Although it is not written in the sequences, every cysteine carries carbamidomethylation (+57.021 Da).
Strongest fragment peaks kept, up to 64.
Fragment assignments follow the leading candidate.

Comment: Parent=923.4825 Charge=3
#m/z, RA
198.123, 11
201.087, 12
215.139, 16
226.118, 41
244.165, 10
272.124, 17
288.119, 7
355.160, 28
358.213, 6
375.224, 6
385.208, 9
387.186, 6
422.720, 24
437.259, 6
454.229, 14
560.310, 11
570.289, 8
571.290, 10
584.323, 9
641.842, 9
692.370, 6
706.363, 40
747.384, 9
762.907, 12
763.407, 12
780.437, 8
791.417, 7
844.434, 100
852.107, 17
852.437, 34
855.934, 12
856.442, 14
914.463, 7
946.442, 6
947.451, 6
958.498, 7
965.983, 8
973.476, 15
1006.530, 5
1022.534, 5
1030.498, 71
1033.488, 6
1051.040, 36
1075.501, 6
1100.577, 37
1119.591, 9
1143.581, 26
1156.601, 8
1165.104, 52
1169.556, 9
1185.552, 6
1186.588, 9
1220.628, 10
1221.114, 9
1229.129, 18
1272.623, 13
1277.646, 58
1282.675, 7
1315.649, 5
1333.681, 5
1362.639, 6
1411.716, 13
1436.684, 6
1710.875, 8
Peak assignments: {"y4": 584.323, "y5 +Y": 747.384, "y6 +P": 844.434, "y6 2+": 422.720, "y7 +E": 973.476, "y8 +G": 1030.498, "y9 +L": 1143.581, "y10 +E": 1272.623, "y15 2+": 965.983, "y16 2+ +L": 1022.534, "y17 2+ +G": 1051.040, "y18 2+ +V": 1100.577, "y19 2+ +E": 1165.104, "y20 2+ +Q": 1229.129, "y21 2+ +P": 1277.646, "y21 3+": 852.107, "b2 +LT": 215.139, "y20-NH3 2+": 1220.628, "PQ-CO internal": 198.123, "PQ internal": 226.118, "PQE internal": 355.160, "PQEV internal": 454.229, "y21 3+ isotope": 852.437}
Proposed peptide: LTPQEVGLRPELYELGEPYFYVR (very high, 99%)
Monoisotopic mass: 2767.4221 Da; Matched intensity: 64%; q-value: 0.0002; Precursor neutral mass: 2767.426 Da; Residues whose order the peaks leave open: L1-T2, R9-Y13, F20-R23

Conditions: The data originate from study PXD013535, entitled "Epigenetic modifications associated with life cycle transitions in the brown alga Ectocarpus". Sample origin: Ectocarpus siliculosus. Recorded for this sample: strain: Ec32; material: histones from isolated nuclei; extract: acid-extracted histones, SDS-PAGE gel band, protease digest. Proteolytic enzyme: trypsin. The spectra come from Q Exactive HF-X, and fragmentation was by HCD.